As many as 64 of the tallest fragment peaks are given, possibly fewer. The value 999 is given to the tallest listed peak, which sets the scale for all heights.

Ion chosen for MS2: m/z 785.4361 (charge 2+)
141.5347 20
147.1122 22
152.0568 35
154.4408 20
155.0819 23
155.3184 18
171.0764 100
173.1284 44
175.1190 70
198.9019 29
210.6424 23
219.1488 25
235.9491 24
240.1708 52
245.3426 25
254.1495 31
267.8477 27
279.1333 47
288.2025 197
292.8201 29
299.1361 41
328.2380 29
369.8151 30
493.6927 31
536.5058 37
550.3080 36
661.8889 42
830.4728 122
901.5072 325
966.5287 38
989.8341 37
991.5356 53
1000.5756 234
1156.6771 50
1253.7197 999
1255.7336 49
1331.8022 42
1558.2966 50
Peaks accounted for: y12 (1253.7197); y8 (901.5072); y9 (1000.5756); y2 (288.2025); y7 (830.4728); b2-H2O (171.0764); y1 (175.1190); y11 (1156.6771); b3-H2O (299.1361); PGV internal (254.1495); PG internal (155.0819)
Plausible peptides: {"STQPGVVASQVLDLR": 0.99}
PTMs: none; Formula: C67H116N20O23; Precursor error: +3.5 ppm; Intensity explained: 71%; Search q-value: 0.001; Protein's organism: Mus musculus; Residues whose order the peaks leave open: S1-Q3, G5-V6, S9-D13

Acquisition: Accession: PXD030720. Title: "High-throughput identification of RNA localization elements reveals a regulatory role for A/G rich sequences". Sample species: Mus musculus. The sample: material: RNA pull-down eluate from differentiated neuronal cell lysate; extract: desthiobiotinylated RNA affinity purification. Proteolysis was carried out with trypsin. What were the spectra measured on? Q Exactive HF. Note that fragments of known charge are reported as if singly charged.